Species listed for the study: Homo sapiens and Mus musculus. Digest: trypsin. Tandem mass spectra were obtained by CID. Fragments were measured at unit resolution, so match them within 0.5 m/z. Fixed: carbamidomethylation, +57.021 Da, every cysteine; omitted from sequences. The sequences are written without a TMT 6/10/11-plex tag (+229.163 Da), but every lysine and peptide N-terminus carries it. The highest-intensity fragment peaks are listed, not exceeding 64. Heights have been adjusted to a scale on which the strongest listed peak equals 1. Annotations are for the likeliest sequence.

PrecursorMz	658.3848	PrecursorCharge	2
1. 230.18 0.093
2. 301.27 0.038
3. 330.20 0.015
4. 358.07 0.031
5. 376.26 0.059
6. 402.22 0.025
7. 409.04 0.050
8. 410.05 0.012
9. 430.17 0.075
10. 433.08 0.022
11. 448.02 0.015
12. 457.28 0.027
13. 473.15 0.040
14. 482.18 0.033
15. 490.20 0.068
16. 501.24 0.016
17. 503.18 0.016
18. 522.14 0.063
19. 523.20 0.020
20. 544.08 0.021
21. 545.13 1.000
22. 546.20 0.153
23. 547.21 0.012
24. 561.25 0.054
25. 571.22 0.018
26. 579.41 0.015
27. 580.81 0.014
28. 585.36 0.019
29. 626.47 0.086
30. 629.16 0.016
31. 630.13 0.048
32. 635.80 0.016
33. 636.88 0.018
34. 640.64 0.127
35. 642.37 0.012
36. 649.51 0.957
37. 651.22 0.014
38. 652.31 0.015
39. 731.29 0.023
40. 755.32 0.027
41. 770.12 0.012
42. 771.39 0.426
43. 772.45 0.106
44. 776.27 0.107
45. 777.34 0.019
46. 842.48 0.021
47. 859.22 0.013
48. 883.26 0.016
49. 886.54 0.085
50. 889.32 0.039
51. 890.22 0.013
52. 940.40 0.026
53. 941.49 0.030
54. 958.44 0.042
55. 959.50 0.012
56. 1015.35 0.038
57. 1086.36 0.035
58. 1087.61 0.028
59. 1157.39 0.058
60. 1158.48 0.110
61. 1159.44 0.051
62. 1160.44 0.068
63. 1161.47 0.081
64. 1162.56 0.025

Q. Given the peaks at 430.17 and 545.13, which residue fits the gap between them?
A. The gap equals 114.96 and corresponds to aspartate (D), which has a residue mass of 115.03.

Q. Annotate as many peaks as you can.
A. 545.13 -> b(3), 649.51 -> p-18^2+, 771.39 -> y(5), 546.20 -> b(3) isotope, 772.45 -> y(5) isotope, 886.54 -> y(6), 430.17 -> b(2), 490.20 -> y(2), 376.26 -> y(1), 561.25 -> y(3), 473.15 -> y(2)-17, 1015.35 -> y(7), 301.27 -> b(1), 755.32 -> b(5), 940.40 -> b(7), 402.22 -> a(2)

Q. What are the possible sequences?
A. AEDIPANK, secure, 98%